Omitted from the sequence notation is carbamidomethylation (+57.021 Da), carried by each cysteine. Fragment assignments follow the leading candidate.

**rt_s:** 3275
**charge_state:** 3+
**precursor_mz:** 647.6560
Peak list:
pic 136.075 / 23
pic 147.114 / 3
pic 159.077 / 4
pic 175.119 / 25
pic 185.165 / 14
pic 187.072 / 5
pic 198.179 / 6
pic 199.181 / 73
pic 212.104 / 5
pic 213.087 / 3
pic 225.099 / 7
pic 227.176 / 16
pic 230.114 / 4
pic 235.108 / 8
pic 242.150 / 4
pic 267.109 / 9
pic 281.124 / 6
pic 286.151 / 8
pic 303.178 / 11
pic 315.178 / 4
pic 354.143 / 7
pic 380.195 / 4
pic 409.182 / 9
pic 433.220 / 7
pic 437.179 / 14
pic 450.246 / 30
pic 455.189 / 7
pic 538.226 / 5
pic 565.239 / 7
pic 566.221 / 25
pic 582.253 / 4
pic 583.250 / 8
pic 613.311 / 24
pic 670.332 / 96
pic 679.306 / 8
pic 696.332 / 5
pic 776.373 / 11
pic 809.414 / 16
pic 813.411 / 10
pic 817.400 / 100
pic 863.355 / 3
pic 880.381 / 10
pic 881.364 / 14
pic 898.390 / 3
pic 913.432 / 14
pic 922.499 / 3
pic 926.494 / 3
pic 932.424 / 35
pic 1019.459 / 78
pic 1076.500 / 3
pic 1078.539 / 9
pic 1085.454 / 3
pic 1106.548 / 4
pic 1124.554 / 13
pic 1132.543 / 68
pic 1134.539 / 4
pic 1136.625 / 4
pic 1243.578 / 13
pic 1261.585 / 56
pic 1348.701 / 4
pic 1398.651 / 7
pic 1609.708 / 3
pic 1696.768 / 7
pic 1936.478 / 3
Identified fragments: {"136.075": "Imm-Y", "175.119": "y1", "199.181": "a2", "212.104": "internal-QT-H2O", "225.099": "internal-SH", "227.176": "b2", "230.114": "internal-QT", "242.150": "internal-LQ", "267.109": "internal-HE", "286.151": "y2-NH3", "303.178": "y2", "354.143": "internal-SHE", "380.195": "internal-HEL", "433.220": "y3-NH3", "450.246": "y3", "455.189": "internal-TSHE", "613.311": "y4", "670.332": "y5", "809.414": "b7", "817.400": "y6", "922.499": "b8", "932.424": "y7", "1019.459": "y8", "1106.548": "b10-H2O", "1124.554": "b10", "1132.543": "y9", "1243.578": "y10-H2O", "1261.585": "y10", "1398.651": "y11", "1696.768": "y14-H2O"}
Proposed sequence: LLQTSHELSDFGYFQR
How sure: confident, 99%
Chemical formula: C88H129N23O27 | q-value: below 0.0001 | Source protein: Putative snare protein ykt6 (G4VBI3) | Location: 18-33 | Species: Schistosoma mansoni | Observed mass: 1939.946 Da | Order taken from the database: Q3-S5

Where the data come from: The biological material was derived from Schistosoma mansoni. The enzyme used for digestion was trypsin.